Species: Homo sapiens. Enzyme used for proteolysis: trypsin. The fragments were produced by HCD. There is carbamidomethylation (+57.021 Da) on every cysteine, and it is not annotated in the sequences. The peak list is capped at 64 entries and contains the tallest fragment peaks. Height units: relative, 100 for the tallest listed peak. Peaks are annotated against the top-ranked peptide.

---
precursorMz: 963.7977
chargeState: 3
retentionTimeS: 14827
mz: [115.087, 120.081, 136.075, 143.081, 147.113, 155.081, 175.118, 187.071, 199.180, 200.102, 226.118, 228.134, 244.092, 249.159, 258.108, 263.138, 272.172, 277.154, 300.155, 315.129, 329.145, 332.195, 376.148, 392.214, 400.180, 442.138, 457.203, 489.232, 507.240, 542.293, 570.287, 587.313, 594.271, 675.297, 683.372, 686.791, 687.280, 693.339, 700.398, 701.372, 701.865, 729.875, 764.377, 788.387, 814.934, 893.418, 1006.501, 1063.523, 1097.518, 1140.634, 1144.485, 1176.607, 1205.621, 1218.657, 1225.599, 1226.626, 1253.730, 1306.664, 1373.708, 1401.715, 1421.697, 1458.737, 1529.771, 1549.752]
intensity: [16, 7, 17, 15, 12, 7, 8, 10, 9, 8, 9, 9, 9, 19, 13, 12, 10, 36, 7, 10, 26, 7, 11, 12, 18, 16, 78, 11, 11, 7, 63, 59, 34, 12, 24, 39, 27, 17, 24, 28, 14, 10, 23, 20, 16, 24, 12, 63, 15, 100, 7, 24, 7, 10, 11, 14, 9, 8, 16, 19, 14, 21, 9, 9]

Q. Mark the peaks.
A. 147.113 y1 +K | 392.214 y4 +SGT | 507.240 y5 +D | 594.271 y6 +S | 693.339 y7 +V | 764.377 y8 +A | 893.418 y9 +E | 1006.501 y10 +L | 1063.523 y11 +G | 1176.607 y12 +L | 1401.715 y15 +PGA | 1458.737 y16 +G | 729.875 y16^2 | 1529.771 y17 +A | 143.081 b1 +(+43.01)-V | 200.102 b2 +G | 329.145 b3 +E | 400.180 b4 +A | 457.203 b5 +G | 570.287 b6 +L | 683.372 b7 +L | 489.232 y5-18 | 115.087 a1 | 542.293 a6 | 155.081 internal GP | 187.071 internal GE | 226.118 internal AGP | 258.108 internal GEA | 300.155 internal GLE | 315.129 internal GEAG

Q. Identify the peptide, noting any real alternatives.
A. (+43.01)-VGEAGLLSVDCSEAGPGALGLEAVSDSGTK (99%)

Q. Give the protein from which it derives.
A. Filamin-B (FLNB, O75369), residues 1148 to 1177.